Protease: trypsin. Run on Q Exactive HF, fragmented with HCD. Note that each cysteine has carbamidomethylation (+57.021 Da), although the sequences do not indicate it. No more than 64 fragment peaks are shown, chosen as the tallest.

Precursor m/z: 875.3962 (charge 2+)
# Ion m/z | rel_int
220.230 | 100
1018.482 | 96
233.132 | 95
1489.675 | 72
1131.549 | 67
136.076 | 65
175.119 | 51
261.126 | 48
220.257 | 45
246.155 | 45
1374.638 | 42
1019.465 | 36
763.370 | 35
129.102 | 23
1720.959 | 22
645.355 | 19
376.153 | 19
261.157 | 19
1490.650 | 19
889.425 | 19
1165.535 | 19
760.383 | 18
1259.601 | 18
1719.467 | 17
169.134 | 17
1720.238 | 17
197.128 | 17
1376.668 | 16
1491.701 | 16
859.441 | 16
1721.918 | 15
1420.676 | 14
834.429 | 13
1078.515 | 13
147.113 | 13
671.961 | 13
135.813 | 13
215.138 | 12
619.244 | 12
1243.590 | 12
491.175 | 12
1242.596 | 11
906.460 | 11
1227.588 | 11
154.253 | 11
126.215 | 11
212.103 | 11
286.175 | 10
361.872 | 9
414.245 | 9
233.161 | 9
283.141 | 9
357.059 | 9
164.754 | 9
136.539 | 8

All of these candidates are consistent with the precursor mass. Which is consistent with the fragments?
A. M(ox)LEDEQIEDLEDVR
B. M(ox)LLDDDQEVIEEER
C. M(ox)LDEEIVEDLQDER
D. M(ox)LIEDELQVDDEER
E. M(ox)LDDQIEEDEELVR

Which one? E, M(ox)LDDQIEEDEELVR.

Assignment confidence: confident, 99%
Annotated peaks:
| m/z | ion |
|---|---|
| 175.119 | y1+ |
| 197.128 | b2-CH4SO+ |
| 233.132 | a2+ |
| 261.126 | b2+ |
| 376.153 | b3+ |
| 491.175 | b4+ |
| 619.244 | b5+ |
| 645.355 | y5+ |
| 760.383 | y6+ |
| 889.425 | y7+ |
| 1018.482 | y8+ |
| 1131.549 | y9+ |
| 1242.596 | y10-NH3+ |
| 1243.590 | y10-NH3+ isotope |
| 1259.601 | y10+ |
| 1374.638 | y11+ |
| 1489.675 | y12+ |